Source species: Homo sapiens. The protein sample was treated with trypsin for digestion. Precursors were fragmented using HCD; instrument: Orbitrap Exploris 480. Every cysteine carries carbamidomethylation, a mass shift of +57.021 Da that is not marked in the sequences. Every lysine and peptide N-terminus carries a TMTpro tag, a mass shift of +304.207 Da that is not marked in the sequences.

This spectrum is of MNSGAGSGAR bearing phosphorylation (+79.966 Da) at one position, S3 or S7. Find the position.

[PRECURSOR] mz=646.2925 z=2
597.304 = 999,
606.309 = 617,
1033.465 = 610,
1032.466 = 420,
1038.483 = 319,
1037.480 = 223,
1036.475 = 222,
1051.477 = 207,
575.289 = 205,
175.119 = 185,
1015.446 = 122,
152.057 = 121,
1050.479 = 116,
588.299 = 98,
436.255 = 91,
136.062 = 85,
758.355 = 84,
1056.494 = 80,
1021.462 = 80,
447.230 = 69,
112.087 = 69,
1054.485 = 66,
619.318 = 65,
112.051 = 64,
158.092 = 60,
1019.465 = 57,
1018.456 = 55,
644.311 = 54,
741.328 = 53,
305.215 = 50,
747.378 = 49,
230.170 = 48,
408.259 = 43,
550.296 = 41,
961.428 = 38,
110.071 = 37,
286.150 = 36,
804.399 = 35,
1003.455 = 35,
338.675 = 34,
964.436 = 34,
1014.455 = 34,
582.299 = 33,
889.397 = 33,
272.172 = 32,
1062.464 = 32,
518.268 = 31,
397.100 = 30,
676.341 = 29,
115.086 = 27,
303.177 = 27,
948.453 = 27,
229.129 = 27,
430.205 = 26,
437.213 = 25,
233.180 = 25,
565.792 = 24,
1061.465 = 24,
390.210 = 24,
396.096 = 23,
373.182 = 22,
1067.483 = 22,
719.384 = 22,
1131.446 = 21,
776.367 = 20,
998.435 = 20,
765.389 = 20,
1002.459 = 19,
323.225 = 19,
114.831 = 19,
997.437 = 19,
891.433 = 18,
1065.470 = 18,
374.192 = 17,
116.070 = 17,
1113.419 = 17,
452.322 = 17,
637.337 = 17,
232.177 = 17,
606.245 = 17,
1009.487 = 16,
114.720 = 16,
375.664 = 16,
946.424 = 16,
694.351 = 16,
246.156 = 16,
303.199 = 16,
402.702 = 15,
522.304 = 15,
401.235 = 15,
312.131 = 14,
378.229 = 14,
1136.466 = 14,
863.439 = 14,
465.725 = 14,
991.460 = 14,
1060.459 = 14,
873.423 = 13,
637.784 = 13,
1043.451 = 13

The ion evidence from y(5) at 447.230, y(6) at 518.268 and y(7) at 575.289 matches a modified S3 and not a modification on S7. The site is S3, and the peptide is written MNS(+79.97)GAGSGAR.

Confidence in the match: confident
Assigned peaks: prec-H3PO4++ = 597.30, y(7) = 575.29, y(1) = 175.12, b(1) = 436.26, y(9)-H3PO4 = 758.36, y(5) = 447.23, immonium R-NH3 = 112.09, b(3)-H3PO4 = 619.32, y(1)-NH3 = 158.09, y(8)-H3PO4 = 644.31, cleaved tag = 305.22, b(5)-H3PO4 = 747.38, a(1) = 408.26, b(2) = 550.30, y(3)-NH3 = 286.15, b(6)-H3PO4 = 804.40, y(6) = 518.27, b(4)-H3PO4 = 676.34, y(3) = 303.18, b(8)-H3PO4 = 948.45, y(2)-NH3 = 229.13, y(5)-NH3 = 430.21, y(4) = 390.21, y(4)-NH3 = 373.18, b(7)-H3PO4 = 891.43, y(2) = 246.16, a(2) = 522.30, prec-NH3++ = 637.78